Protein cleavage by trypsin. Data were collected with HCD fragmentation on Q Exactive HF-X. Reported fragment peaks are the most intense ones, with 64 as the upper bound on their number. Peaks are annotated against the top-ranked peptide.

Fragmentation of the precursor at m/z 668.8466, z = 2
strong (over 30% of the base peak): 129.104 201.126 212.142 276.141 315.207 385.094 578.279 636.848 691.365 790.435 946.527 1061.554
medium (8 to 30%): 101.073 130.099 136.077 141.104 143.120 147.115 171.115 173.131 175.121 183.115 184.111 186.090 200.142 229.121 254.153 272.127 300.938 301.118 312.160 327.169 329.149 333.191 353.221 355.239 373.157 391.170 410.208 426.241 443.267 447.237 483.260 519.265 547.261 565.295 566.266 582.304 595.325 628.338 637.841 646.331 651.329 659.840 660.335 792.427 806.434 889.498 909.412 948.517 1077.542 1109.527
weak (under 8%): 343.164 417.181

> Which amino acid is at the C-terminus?
That is arginine (R).

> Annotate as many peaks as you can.
y(1) (175.12) | y(3) (333.19) | y(4) (447.24) | y(5) (578.28) | y(6) (691.37) | y(7) (790.44) | y(8) (889.50) | y(9) (946.53) | y(10) (1061.55) | y(11)++ (595.33) | b(2) (276.14) | b(3) (391.17) | b(5) (547.26) | b(6) (646.33) | b(2)-CH4SO (212.14) | b(3)-CH4SO (327.17) | b(3)-H2O (373.16) | b(5)-CH4SO (483.26) | a(5) (519.27) | p-CH4SO++ (636.85) | p-H2O++ (659.84) | p-NH3++ (660.34) | NA internal (186.09) | DGV internal (272.13)

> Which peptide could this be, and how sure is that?
M[+15.9949]KDGVVIMNASR [0.99]